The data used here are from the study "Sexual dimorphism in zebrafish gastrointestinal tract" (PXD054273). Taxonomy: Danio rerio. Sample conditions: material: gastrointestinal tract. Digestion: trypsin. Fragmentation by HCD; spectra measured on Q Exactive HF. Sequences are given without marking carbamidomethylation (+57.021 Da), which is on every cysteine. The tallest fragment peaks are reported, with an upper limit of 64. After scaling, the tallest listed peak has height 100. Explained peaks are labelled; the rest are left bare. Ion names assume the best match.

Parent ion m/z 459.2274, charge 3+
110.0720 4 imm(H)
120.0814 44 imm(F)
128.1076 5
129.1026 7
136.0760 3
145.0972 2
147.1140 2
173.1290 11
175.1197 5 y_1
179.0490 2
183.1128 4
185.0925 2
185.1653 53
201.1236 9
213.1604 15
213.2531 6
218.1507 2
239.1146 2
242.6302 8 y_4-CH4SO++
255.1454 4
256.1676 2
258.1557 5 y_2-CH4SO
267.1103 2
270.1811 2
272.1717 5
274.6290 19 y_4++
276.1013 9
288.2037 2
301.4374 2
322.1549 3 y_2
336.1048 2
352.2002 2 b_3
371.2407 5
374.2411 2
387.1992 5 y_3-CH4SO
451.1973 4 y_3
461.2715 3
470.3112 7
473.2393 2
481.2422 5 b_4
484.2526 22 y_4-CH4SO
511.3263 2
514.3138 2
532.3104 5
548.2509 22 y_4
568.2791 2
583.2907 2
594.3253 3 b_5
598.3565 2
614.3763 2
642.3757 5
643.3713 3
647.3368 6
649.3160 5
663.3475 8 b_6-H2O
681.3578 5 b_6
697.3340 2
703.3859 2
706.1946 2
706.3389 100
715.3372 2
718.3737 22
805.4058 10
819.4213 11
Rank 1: LTHELSFPEM(ox)R [very high, 99%]
Theoretical neutral mass: 1374.6602 Da
Error: +0.1 ppm
Explained intensity: 31%
Cleavages seen: 8 of 10
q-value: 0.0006
From protein: Cytochrome c oxidase subunit 4 (cox4i1l, F1R6I1)
Residues: 89-99
Measured neutral mass: 1374.660 Da
Residues the ladder does not order: L1-H3